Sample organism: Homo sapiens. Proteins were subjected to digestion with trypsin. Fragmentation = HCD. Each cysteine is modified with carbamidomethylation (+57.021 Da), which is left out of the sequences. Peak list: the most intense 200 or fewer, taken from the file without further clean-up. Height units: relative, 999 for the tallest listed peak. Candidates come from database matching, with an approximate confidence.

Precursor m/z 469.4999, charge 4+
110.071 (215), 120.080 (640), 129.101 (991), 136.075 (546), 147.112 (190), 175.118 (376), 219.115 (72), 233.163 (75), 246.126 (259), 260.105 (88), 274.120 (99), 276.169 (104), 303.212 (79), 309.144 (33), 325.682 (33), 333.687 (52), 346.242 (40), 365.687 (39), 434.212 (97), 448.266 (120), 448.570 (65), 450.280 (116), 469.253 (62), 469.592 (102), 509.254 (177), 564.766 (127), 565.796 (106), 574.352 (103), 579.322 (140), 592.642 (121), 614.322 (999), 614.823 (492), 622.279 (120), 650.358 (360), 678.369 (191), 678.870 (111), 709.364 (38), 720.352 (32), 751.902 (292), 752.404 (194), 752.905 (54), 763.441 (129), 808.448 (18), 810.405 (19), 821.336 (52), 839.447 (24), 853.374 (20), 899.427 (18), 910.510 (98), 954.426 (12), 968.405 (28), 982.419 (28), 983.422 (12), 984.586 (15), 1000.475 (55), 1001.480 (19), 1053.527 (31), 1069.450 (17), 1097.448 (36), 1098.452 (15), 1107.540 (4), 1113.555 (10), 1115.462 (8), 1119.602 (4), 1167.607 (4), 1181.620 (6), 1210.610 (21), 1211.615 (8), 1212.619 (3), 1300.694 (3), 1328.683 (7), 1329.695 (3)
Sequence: VCLFKPITSRPANSER
Confidence: 0.99
Mods: only the fixed ones
Theoretical neutral mass: 1873.9833 Da
Share of listed intensity explained: 54%
Organism: Homo sapiens
Order not fixed by the main ion series: T8-P11, A12-E15
Assignments: Imm-F (120.080), y1 (175.118), int. CL-CO (246.126), b2 (260.105), int. CL (274.120), int. FK (276.169), y9^2 (509.254), y10^2 (565.796), y15^3 (592.642), y11^2 (614.322), y11^2 isotope (614.823), b11^2 (650.358), y12^2 (678.369), y12^2 isotope (678.870), y13^2 (751.902), y13^2 isotope (752.404), y13^2 2nd isotope (752.905), y14^2 (808.448), y8-NH3 (899.427), y9-NH3 (1000.475), y9-NH3 isotope (1001.480), y10-NH3 (1113.555), y11-NH3 (1210.610), y11-NH3 isotope (1211.615), y11-NH3 2nd isotope (1212.619)